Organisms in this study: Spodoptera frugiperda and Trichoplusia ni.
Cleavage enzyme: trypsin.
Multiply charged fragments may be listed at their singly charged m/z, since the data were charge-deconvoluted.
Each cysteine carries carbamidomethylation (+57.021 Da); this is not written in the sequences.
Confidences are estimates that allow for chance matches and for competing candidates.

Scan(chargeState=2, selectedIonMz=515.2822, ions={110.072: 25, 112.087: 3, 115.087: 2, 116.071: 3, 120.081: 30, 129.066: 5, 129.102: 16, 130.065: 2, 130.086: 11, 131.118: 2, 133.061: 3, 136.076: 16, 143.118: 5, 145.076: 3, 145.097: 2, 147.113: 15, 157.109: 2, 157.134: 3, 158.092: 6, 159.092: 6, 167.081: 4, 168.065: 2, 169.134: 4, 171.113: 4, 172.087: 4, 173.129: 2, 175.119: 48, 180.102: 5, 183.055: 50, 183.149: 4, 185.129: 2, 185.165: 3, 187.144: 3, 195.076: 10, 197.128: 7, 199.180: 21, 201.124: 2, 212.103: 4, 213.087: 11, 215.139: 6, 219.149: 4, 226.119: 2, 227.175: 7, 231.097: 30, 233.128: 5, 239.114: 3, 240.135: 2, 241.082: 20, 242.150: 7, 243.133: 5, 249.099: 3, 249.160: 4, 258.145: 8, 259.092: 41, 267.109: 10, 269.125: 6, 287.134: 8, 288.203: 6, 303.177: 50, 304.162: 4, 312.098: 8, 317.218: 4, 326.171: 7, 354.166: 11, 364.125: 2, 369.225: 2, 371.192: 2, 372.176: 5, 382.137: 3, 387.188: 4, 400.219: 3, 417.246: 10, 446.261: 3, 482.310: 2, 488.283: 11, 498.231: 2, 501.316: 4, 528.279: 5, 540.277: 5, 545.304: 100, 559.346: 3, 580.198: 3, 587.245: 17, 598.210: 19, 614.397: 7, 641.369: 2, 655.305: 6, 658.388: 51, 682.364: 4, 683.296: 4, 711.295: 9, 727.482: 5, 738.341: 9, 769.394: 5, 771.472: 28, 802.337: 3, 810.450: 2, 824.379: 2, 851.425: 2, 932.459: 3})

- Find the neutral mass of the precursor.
  1028.550 Da, obtained as 2 × (m/z − 1.00728).

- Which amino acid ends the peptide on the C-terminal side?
  Arginine, symbol R.

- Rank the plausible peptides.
  EELLGAIER
P(correct): 99%
Runners-up: none in contention

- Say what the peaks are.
  imm R-NH3 (112.09), y1-H2O (157.11), y1-NH3 (158.09), y1 (175.12), a2 (231.10), b2-H2O (241.08), int(LGA) (242.15), b2 (259.09), y2-NH3 (287.13), y2 (304.16), b3-H2O (354.17), int(GAIE) (371.19), b3 (372.18), y3-NH3 (400.22), y3 (417.25), y4 (488.28), y5-NH3 (528.28), y5 (545.30), y6 (658.39), y7 (771.47)

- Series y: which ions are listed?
  y1, y2, y3, y4, y5, y6 and y7.

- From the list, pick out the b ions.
  b2 and b3.

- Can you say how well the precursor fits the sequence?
  Theory gives m/z 515.2824; the error is then -0.4 ppm.

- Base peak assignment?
  m/z 545.304 is due to y5, that is, the last 5 residues (GAIER), charge 1+.